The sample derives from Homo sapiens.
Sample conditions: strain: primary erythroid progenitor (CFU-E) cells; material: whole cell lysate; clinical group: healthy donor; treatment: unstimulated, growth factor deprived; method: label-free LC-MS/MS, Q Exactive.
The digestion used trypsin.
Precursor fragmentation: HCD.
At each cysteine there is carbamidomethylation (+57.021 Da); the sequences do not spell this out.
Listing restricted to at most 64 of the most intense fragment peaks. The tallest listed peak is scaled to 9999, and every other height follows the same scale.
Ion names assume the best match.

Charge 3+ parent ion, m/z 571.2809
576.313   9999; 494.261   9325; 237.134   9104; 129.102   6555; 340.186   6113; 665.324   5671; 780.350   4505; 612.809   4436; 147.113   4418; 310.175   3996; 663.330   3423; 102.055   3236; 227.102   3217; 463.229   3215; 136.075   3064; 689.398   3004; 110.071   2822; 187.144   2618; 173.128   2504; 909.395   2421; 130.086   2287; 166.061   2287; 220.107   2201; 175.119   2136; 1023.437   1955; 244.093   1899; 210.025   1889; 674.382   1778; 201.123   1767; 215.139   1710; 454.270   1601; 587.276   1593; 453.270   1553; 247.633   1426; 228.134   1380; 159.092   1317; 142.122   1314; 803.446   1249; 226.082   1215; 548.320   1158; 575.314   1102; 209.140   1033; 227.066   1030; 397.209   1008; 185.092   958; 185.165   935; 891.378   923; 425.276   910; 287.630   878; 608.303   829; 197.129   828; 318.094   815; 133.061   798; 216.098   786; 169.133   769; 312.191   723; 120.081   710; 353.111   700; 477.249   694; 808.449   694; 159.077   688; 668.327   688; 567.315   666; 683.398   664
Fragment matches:
147.113	y1
310.175	y2
397.209	y3
494.261	y4
247.633	y4^2
608.303	y5
665.324	y6
780.350	y7
909.395	y8
1023.437	y9
237.134	b2
463.229	b4
576.313	b5
689.398	b6
803.446	b7
129.102	y1-H2O
130.086	y1-NH3
891.378	y8-H2O
209.140	a2
548.320	a5
185.092	internal PS
216.098	internal NE-CO
226.082	internal NE-H2O
227.102	internal PE
228.134	internal IN
244.093	internal NE
340.186	internal PEI
453.270	internal PEII
567.315	internal PEIIN
102.055	immonium E
110.071	immonium H
136.075	immonium Y
Call: VHPEIINEN[Deamidated]GNPSYK (prob. 99%)
PTMs: deamidation on N9 | Calculated monoisotopic mass: 1710.8213 Da | Matched intensity: 69% | Protein: Thioredoxin domain-containing protein 12 (TXNDC12, O95881) | Location: 124-138 | Stretches of unproven order: V1-H2, P3-E4